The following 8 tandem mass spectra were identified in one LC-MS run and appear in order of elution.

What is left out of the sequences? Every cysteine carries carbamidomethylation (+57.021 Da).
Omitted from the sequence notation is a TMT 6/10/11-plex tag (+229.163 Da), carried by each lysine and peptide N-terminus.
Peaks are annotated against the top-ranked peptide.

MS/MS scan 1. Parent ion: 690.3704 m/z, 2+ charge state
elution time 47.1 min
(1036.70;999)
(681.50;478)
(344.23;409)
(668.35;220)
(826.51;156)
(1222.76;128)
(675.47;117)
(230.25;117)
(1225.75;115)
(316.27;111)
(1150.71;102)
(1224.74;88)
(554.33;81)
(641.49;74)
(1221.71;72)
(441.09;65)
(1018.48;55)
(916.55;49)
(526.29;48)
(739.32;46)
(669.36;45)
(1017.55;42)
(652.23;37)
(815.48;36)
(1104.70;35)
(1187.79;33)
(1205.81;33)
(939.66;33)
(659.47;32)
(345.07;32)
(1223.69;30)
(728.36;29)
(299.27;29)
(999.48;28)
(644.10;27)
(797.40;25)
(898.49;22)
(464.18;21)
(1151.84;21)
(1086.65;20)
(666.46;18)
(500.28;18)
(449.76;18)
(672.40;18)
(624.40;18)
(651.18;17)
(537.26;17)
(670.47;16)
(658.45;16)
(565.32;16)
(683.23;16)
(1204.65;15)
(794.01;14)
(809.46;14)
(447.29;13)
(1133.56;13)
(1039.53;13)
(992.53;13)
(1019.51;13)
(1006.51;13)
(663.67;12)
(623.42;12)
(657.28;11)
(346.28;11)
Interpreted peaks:
464.18 → y4
652.23 → y6 +ST
739.32 → y7 +S
826.51 → y8 +S
939.66 → y9 +I
1036.70 → y10 +P
344.23 → b1 +N
554.33 → b3 +PI
641.49 → b4 +S
728.36 → b5 +S
815.48 → b6 +S
916.55 → b7 +T
1017.55 → b8 +T
1104.70 → b9 +S
1205.81 → b10 +T
1018.48 → y10-H2O
797.40 → b6-H2O
898.49 → b7-H2O
999.48 → b8-H2O
1187.79 → b10-H2O
316.27 → a1
526.29 → a3
681.50 → precursor-H2O²⁺
First choice: NPISSSTTSTR (firm, 99%)
Modified residues: only the fixed ones | Matched intensity: 64% | Bonds covered: 10 of 10 | Protein: Uncharacterized protein (PAPYR_6947, A0ABQ8UFN7) | Organism: Paratrimastix pyriformis

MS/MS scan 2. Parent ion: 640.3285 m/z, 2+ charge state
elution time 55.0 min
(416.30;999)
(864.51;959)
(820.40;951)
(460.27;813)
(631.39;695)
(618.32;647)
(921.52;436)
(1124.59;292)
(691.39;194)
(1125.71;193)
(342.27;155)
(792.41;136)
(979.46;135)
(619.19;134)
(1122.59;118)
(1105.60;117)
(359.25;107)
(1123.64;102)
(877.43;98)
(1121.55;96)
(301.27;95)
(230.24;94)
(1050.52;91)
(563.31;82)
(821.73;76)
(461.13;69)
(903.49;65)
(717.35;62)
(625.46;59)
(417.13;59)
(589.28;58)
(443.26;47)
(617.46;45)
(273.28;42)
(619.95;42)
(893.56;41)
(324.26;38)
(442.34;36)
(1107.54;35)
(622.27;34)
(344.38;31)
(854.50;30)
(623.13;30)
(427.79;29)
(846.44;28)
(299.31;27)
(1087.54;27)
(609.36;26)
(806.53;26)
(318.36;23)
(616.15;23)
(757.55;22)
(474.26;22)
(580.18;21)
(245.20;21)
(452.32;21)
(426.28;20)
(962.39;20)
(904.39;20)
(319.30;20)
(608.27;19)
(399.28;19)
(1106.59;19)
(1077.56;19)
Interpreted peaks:
359.25 → y3 +PSR
460.27 → y4 +T
589.28 → y5 +E
717.35 → y6 +Q
864.51 → y7 +F
979.46 → y8 +D
301.27 → b1 +A
416.30 → b2 +D
563.31 → b3 +F
691.39 → b4 +Q
820.40 → b5 +E
921.52 → b6 +T
1105.60 → b8 +PS
245.20 → y2-NH3
342.27 → y3-NH3
442.34 → y4-H2O
443.26 → y4-NH3
846.44 → y7-H2O
962.39 → y8-NH3
903.49 → b6-H2O
1087.54 → b8-H2O
273.28 → a1
792.41 → a5
893.56 → a6
631.39 → precursor-H2O²⁺
417.13 → b2 iso1
461.13 → y4 iso1
1106.59 → b8 iso1
First choice: ADFQETPSR (firm, 99%)
Modified residues: only the fixed ones | Matched intensity: 71% | Bonds covered: 7 of 8 | Protein: Transport protein particle component (PAPYR_6301, A0ABQ8UFI8) | Organism: Paratrimastix pyriformis

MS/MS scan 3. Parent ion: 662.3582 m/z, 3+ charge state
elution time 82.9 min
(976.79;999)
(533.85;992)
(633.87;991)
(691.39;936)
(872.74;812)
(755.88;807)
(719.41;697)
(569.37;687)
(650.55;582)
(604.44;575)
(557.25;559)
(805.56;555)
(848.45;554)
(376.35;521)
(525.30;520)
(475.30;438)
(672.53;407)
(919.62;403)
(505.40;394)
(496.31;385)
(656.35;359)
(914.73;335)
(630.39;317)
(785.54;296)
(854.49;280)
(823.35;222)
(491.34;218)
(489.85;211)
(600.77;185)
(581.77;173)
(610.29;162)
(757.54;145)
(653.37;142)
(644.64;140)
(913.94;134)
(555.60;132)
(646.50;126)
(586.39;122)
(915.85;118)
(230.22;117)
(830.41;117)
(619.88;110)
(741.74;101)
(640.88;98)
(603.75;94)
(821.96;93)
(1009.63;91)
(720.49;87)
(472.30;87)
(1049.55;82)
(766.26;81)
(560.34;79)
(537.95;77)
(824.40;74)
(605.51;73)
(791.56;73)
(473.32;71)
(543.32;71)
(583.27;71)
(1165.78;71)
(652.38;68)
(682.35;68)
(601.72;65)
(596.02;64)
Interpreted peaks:
376.35 → y1 +K
475.30 → y2 +V
604.44 → y3 +E
719.41 → y4 +D
848.45 → y5 +E
919.62 → y6 +A
976.79 → y7 +G
557.25 → y8²⁺ +H
600.77 → y9²⁺ +S
821.96 → y13²⁺
472.30 → b2 +LE
543.32 → b3 +A
672.53 → b4 +E
785.54 → b5 +L
872.74 → b6 +S
1009.63 → b7 +H
533.85 → b8²⁺ +G
569.37 → b9²⁺ +A
633.87 → b10²⁺ +E
691.39 → b11²⁺ +D
755.88 → b12²⁺ +E
805.56 → b13²⁺ +V
586.39 → y3-H2O
854.49 → b6-H2O
560.34 → b9-H2O²⁺
682.35 → b11-H2O²⁺
505.40 → b7²⁺ or y12³⁺
757.54 → y12²⁺ or a5
656.35 → precursor-H2O³⁺
605.51 → y3 iso1
720.49 → y4 iso1
First choice: LEAELSHGAEDEVK (firm, 99%)
Modified residues: only the fixed ones | Matched intensity: 71% | Bonds covered: 13 of 13 | Protein: Myosin-2 heavy chain (PAPYR_185, A0ABQ8UV24) | Organism: Paratrimastix pyriformis

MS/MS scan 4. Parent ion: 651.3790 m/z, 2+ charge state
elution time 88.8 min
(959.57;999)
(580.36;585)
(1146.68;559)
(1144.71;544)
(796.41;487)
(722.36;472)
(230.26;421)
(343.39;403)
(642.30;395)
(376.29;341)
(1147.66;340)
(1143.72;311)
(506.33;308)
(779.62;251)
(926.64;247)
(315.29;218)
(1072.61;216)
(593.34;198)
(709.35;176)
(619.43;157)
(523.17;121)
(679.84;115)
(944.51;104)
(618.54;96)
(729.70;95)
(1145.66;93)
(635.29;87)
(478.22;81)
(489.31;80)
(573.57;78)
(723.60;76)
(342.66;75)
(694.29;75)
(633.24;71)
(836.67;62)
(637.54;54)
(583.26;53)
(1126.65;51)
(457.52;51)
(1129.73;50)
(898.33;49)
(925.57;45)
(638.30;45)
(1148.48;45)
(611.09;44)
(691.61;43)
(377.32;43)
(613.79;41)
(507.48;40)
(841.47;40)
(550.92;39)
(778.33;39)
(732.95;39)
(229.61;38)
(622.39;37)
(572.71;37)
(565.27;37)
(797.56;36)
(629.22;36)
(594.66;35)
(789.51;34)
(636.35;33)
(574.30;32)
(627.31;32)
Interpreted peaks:
376.29 → y1 +K
523.17 → y2 +F
580.36 → y3 +G
709.35 → y4 +E
796.41 → y5 +S
959.57 → y6 +Y
343.39 → b1 +L
506.33 → b2 +Y
593.34 → b3 +S
722.36 → b4 +E
926.64 → b6 +GF
489.31 → b2-NH3
315.29 → a1
478.22 → a2
565.27 → a3
642.30 → precursor-H2O²⁺
377.32 → y1 iso1
507.48 → b2 iso1
797.56 → y5 iso1
First choice: LYSEGFK (firm, 99%)
Modified residues: only the fixed ones | Matched intensity: 52% | Bonds covered: 6 of 6 | Protein: Dynein heavy chain 2 (PAPYR_7518, A0ABQ8UCZ1) | Organism: Paratrimastix pyriformis

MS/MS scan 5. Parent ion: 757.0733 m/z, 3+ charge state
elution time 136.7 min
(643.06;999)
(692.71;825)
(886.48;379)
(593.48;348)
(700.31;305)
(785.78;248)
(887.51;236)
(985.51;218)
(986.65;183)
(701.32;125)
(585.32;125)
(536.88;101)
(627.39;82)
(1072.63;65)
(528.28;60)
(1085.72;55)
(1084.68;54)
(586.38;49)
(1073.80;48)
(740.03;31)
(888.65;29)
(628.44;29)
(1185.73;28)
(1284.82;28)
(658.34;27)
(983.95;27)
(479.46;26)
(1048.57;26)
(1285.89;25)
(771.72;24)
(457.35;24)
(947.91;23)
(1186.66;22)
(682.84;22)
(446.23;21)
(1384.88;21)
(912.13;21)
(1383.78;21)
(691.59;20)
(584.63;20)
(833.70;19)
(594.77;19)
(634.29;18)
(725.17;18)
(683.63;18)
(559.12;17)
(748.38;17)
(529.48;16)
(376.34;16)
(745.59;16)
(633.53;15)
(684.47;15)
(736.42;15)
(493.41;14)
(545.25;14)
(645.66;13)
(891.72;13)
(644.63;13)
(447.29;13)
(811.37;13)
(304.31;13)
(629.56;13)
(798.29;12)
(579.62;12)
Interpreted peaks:
585.32 → y5
700.31 → y6 +D
985.51 → y8 +VW
1084.68 → y9 +V
457.35 → b3 +GAV
528.28 → b4 +A
627.39 → b5 +V
1072.63 → b10
536.88 → b10²⁺
1185.73 → b11 +L
593.48 → b11²⁺
1284.82 → b12 +V
643.06 → b12²⁺
785.78 → b14²⁺ +VW
692.71 → y12²⁺ or b13²⁺
886.48 → y7 or b8
586.38 → y5 iso1
628.44 → b5 iso1
701.32 → y6 iso1
1073.80 → b10 iso1
1186.66 → b11 iso1
1285.89 → b12 iso1
First choice: GAVAVGSDADLVVWDPALER (firm, 99%)
Modified residues: only the fixed ones | Matched intensity: 78% | Bonds covered: 8 of 19 | Protein: dihydropyrimidinase (PAPYR_3271, A0ABQ8UQ69) | Organism: Paratrimastix pyriformis

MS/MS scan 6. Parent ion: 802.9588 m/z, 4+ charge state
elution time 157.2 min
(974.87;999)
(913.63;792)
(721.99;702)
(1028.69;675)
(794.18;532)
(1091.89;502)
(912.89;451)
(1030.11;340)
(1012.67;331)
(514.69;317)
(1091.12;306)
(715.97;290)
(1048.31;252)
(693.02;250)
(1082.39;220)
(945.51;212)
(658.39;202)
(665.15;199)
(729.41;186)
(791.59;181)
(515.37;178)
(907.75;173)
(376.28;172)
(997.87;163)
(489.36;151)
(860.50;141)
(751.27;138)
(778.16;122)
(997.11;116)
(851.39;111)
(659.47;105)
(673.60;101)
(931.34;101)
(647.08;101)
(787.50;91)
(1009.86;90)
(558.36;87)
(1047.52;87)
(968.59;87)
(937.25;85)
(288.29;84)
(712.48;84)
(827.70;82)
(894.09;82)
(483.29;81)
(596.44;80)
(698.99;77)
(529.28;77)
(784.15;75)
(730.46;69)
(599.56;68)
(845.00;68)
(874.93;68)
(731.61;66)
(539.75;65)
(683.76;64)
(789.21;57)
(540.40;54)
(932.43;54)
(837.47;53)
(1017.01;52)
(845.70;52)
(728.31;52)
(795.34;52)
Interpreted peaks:
288.29 → y2 +LR
529.28 → y4 +QL
658.39 → y5 +E
729.41 → y6 +A
860.50 → y7 +M
931.34 → y8 +A
1028.69 → y9 +P
514.69 → y9²⁺
558.36 → y10²⁺ +S
693.02 → y13²⁺ +PAT
1009.86 → y19²⁺
599.56 → b5
751.27 → b14²⁺
912.89 → b17²⁺ +PNL
997.11 → b19²⁺ +PA
1047.52 → b20²⁺ +T
1091.12 → b21²⁺ +S
712.48 → y6-NH3
791.59 → b7-H2O
659.47 → y5 iso1
730.46 → y6 iso1
932.43 → y8 iso1
First choice: AGVAAPLVGLLTAHPNLPATSPAMAEQLLR (good, 90%)
Modified residues: only the fixed ones | Matched intensity: 32% | Bonds covered: 13 of 29 | Protein: Protein kinase domain-containing protein (PAPYR_10027, A0ABQ8U6Y4) | Organism: Paratrimastix pyriformis

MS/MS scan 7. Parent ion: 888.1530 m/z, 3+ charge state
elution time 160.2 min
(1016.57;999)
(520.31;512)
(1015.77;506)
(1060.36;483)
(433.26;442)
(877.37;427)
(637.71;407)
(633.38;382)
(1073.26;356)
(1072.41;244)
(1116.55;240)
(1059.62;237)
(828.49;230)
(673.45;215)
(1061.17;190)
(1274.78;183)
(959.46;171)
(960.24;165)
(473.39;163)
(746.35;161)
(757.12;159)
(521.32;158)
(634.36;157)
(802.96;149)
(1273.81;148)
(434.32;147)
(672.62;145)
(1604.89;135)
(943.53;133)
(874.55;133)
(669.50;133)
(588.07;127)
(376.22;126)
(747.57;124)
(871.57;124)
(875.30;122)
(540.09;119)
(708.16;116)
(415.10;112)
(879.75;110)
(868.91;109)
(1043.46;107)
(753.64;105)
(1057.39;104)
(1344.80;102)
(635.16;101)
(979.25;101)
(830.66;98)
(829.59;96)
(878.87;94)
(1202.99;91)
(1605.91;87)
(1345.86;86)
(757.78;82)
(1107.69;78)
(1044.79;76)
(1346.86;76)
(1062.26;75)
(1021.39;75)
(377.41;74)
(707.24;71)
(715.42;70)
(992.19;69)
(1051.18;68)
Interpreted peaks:
376.22 → y1 +K
433.26 → y2 +G
520.31 → y3 +S
633.38 → y4 +I
746.35 → y5 +I
874.55 → y6 +Q
1059.62 → y8 +GQ
715.42 → b5
828.49 → b6 +I
1043.46 → b8 +SQ
1273.81 → b10 +MV
637.71 → b10²⁺
1344.80 → b11 +A
959.46 → b16²⁺
1015.77 → b17²⁺ +I
1072.41 → b18²⁺ +I
434.32 → y2 iso1
521.32 → y3 iso1
634.36 → y4 iso1
829.59 → b6 iso1
1345.86 → b11 iso1
First choice: GSNINISQMVACVGQQIISGK (firm, 99%)
Modified residues: only the fixed ones | Matched intensity: 40% | Bonds covered: 12 of 20 | Protein: DNA-directed RNA polymerase subunit (PAPYR_1199, A0ABQ8UWU1) | Organism: Paratrimastix pyriformis

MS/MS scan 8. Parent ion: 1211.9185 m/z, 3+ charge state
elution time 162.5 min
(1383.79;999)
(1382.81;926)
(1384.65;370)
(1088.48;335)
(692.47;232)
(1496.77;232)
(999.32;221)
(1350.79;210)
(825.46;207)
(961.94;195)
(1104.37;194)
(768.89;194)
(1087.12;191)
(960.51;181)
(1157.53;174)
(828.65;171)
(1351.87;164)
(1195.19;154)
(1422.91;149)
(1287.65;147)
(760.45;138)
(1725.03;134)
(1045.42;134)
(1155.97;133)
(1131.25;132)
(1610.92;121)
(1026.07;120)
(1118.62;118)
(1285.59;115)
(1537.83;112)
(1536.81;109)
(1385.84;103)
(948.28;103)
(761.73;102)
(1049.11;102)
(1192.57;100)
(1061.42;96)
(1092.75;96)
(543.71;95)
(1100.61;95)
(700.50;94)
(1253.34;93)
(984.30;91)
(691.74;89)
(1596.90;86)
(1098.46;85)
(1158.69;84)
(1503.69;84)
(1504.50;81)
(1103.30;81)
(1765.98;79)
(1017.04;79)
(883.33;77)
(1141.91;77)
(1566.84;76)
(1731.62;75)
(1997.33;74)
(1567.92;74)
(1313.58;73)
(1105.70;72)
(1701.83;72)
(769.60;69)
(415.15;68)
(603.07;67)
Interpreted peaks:
1285.59 → y11
1382.81 → y12 +P
1566.84 → y14 +AL
1503.69 → y28²⁺
760.45 → b5
960.51 → b7 +SL
1350.79 → b11
1536.81 → b13 +AD
768.89 → b13²⁺
1496.77 → b27²⁺
825.46 → b14²⁺ or y15-H2O²⁺
984.30 → b17²⁺ or y18-H2O²⁺
1351.87 → b11 iso1
1383.79 → y12 iso1
1567.92 → y14 iso1
First choice: GVQDMSLGSFVADLDMATALPGETPCVVCAHR (good, 90%)
Modified residues: only the fixed ones | Matched intensity: 39% | Bonds covered: 9 of 31 | Protein: S-adenosyl-L-methionine-dependent methyltransferases superfamily protein (PAPYR_4433, A0ABQ8UN05) | Organism: Paratrimastix pyriformis

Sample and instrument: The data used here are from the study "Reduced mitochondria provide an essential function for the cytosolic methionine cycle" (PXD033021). Organism of origin: Paratrimastix pyriformis. Experimental condition: material: cells; tmt channels: differential centrifugation subcellular fractions (LOPIT). Digestion of the proteins employed trypsin. Precursors were fragmented using CID; instrument: Orbitrap Fusion. Expect fragment mass errors of up to 0.5 m/z.